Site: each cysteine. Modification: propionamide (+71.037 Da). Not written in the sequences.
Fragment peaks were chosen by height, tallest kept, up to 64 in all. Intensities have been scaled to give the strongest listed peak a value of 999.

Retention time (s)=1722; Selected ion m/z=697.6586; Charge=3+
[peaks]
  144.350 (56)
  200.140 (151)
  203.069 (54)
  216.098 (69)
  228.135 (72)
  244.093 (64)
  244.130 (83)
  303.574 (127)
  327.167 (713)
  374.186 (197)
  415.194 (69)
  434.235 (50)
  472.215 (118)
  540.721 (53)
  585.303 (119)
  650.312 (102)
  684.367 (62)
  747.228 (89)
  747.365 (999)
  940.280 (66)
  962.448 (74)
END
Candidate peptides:
1. SGVAQAAVDQSDSQPSEASTR [0.90]
Theoretical neutral mass: 2089.9512 Da
Matched intensity: 57%
Bond coverage: 7 of 20
Protein match: Very long-chain specific acyl-CoA dehydrogenase, mitochondrial (ACADVL, P48818)
Residues: 42-62
Species: Bos taurus
Specificity: one end was not made by the enzyme
Explained peaks:
203.069: internal SD
216.098: internal QS
228.135: internal GVA
244.093: internal DQ
244.130: b3
374.186: y7²⁺
434.235: y4
585.303: b7
650.312: y6
684.367: b8
747.365: y7
962.448: y9

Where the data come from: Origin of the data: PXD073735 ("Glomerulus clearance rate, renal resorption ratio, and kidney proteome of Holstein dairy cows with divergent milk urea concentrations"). The origin of the sample is Bos taurus. Recorded for this sample: strain: German Holstein; material: kidney cortex and medulla; medium: total mixed ration, 15% crude protein. The proteins had been digested by trypsin. The spectra were recorded on Q Exactive HF.